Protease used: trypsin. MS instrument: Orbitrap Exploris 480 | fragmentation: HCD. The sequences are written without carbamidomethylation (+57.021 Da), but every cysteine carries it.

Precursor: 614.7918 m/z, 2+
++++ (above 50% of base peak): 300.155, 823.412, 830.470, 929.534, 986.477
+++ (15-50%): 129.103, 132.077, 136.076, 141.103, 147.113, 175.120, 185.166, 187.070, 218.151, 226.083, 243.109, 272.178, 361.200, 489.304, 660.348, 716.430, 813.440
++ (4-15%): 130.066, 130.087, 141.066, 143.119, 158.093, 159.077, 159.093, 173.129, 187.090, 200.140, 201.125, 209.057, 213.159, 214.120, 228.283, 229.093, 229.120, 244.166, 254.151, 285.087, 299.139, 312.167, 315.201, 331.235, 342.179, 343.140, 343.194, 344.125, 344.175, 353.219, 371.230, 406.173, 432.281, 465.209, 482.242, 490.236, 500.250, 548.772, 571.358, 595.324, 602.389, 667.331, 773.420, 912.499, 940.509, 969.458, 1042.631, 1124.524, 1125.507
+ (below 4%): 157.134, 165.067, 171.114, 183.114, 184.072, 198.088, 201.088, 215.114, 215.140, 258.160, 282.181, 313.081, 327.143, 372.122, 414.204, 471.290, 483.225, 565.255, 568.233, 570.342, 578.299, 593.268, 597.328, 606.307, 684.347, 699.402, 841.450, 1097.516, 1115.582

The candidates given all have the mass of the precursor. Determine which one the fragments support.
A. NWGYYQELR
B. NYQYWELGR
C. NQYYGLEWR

(C)
Number of matched b and y ions: 1 for A, 4 for B and 7 for C.

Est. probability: 99%
Marked peaks:
136.076: imm Y
158.093: y1-NH3
159.093: imm W
175.120: y1
215.114: a2
226.083: b2-NH3
243.109: b2
344.175: y2-NH3
361.200: y2
406.173: b3
660.348: y5
823.412: y6
969.458: y7-NH3
986.477: y7
1097.516: y8-NH3
Likely co-fragmented peptide: ADLVNNLGTIAK [z=2] - y1 147.113, b2 187.070, y2 218.151, b3 300.155, y3 331.235, y4 432.281, y5 489.304, y6 602.389, y7 716.430, y8 830.470, y10 1042.631